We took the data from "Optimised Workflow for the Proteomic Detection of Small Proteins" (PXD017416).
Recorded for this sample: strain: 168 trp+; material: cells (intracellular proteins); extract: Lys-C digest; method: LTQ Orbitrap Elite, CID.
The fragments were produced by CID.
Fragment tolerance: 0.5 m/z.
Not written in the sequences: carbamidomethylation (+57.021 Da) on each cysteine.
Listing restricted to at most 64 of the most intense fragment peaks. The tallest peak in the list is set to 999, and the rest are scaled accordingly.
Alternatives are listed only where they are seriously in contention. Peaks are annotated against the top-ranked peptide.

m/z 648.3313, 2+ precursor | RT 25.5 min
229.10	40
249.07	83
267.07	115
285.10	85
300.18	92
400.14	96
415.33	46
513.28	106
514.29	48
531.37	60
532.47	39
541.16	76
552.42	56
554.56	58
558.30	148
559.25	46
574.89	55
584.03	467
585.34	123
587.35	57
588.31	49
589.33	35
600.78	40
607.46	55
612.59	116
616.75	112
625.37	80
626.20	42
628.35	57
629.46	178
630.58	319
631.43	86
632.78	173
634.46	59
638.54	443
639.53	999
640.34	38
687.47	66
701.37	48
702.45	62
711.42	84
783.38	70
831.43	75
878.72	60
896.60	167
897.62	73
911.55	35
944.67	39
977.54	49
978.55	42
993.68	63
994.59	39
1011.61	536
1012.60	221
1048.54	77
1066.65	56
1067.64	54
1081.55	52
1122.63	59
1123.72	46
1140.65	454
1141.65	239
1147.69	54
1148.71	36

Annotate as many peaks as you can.
285.10 -> y2, 400.14 -> y3, 513.28 -> y4, 711.42 -> y6, 911.55 -> y8, 584.03 -> y10(2+), 229.10 -> b2, 585.34 -> b5, 783.38 -> b7, 896.60 -> b8, 1011.61 -> b9, 1140.65 -> b10, 267.07 -> y2-H2O, 993.68 -> b9-H2O, 1122.63 -> b10-H2O, 639.53 -> prec-H2O(2+), 514.29 -> y4 13C, 897.62 -> b8 13C, 1012.60 -> b9 13C, 1141.65 -> b10 13C

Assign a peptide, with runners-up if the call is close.
EVRLSPTIDEH (very high, 99%)